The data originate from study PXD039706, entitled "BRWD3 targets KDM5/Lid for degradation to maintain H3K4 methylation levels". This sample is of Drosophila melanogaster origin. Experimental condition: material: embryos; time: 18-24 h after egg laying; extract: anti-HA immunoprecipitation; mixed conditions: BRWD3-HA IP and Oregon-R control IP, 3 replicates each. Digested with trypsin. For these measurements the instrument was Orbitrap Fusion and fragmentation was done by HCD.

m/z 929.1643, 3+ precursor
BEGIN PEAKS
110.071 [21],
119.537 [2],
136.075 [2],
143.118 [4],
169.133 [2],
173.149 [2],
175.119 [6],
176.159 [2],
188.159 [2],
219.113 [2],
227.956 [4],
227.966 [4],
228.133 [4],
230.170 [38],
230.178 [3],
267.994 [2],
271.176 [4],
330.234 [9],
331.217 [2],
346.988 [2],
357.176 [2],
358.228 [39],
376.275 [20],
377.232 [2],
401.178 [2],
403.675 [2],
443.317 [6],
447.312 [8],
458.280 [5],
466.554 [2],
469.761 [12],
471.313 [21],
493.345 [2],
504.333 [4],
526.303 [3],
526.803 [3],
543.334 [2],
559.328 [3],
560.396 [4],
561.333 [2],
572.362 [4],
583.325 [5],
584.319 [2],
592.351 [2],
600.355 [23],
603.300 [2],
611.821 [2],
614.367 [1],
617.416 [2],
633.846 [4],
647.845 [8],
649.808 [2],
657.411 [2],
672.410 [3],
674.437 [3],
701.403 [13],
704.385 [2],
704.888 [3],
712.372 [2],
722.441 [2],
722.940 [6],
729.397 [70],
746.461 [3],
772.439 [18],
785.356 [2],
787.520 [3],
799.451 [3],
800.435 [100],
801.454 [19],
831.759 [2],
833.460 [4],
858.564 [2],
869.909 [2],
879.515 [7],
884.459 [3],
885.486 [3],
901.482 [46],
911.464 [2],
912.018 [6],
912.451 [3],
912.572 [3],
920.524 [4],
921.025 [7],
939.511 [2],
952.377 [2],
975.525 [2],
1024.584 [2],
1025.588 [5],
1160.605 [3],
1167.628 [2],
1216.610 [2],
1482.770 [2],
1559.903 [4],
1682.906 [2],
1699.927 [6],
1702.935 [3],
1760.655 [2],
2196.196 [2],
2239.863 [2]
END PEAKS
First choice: (tmt)-TVELEHLNELFAGQNDELQK(tmt)
Confidence in the match: high
PTMs: a TMT 6/10/11-plex tag on the N-terminus and a TMT 6/10/11-plex tag on K20; Intensity explained: 22%; Backbone bonds with an ion: 16 of 19; Source protein: LD44094p (Dmel\CG11248, Q9VNZ7); Species: Drosophila melanogaster; Observed mass: 2784.471 Da; Stretches of unproven order: V2-E3, F11-A12, N15-D16
Fragment ions:
imm. H: 110.07
cleaved tag: 230.17
b1: 331.22
y1: 376.28
b6++: 469.76
y2: 504.33
b7++: 526.30
b7++ M+1: 526.80
b3: 559.33
b8++: 583.33
y3: 617.42
b9++: 647.85
b4: 672.41
b10++: 704.39
b10++ M+1: 704.89
y4: 746.46
b5: 801.45
y6: 975.53
y8: 1160.61
b13: 1682.91